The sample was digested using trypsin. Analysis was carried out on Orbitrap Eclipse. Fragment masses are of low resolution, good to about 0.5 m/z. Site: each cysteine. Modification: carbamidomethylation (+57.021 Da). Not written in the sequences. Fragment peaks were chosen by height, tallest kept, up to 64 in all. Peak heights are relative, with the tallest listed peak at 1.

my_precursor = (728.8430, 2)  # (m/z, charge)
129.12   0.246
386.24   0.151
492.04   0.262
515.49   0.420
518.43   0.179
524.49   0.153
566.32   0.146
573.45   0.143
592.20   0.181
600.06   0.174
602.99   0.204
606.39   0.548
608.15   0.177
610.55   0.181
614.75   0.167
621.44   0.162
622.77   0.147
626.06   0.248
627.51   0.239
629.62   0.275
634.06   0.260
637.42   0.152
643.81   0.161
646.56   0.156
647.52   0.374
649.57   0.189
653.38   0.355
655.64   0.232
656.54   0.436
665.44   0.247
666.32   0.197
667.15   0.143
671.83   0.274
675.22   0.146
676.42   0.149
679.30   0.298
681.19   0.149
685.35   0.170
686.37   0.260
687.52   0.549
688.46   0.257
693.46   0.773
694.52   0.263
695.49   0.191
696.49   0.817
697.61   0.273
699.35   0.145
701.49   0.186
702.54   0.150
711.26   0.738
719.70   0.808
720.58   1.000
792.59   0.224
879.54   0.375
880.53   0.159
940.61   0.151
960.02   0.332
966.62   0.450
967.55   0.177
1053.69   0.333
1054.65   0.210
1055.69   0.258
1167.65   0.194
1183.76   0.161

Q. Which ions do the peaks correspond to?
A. 606.39 (y6), 693.46 (y7), 792.59 (y8), 879.54 (y9), 966.62 (y10), 1053.69 (y11), 1167.65 (y12), 665.44 (b7), 129.12 (y1-H2O), 676.42 (y7-NH3), 386.24 (b4-H2O), 637.42 (a7), 719.70 (prec-H2O²⁺), 694.52 (y7 13C), 880.53 (y9 13C), 967.55 (y10 13C), 1054.65 (y11 13C)

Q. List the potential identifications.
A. TSTNSSSVSPSTSSK [99%]

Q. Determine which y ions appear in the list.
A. y6, y7, y8, y9, y10, y11 and y12.

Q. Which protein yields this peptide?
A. DNA double-strand break repair rad50 ATPase (TGME49_235398, S8ETI9), residues 143 to 157.

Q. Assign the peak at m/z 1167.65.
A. m/z 1167.65: y12, the last 12 residues (NSSSVSPSTSSK), charge 1+.

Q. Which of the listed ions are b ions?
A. b7.